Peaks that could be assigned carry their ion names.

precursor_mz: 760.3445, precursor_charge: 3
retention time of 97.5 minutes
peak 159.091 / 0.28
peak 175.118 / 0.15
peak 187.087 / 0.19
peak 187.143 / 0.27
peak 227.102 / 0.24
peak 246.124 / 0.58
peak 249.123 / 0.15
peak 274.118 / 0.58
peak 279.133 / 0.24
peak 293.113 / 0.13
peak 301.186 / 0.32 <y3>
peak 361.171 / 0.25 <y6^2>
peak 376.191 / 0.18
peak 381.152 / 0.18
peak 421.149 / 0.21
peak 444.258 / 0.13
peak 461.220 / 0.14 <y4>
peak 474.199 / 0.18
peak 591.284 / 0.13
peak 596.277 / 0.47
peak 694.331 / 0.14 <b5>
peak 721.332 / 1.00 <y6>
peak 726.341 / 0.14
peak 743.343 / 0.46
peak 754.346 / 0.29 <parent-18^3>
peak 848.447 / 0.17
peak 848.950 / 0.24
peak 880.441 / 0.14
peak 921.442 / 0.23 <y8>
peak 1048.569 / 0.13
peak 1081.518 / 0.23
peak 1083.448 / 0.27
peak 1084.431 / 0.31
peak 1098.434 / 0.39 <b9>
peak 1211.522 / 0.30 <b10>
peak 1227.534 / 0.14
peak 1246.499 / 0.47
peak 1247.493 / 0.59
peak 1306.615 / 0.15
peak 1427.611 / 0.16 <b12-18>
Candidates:
1. KEYC(cam)ISSDDLFSLPYC(cam)PGK [highly likely, 90%]
Theoretical neutral mass: 2278.0286 Da; Precursor mass error: -7.4 ppm; Intensity explained: 29%; Bond coverage: 7 of 18; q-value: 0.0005; Measured neutral mass: 2278.012 Da; Termini: one end was not made by the enzyme; Order taken from the database: K1-I5, S6-D9, S12-L13, P14-Y15, P17-K19

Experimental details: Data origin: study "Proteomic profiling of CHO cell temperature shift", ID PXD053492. Organism(s): Cricetulus griseus. Digestion of the proteins employed trypsin. Fragment spectra were generated by HCD and measured on Orbitrap Eclipse.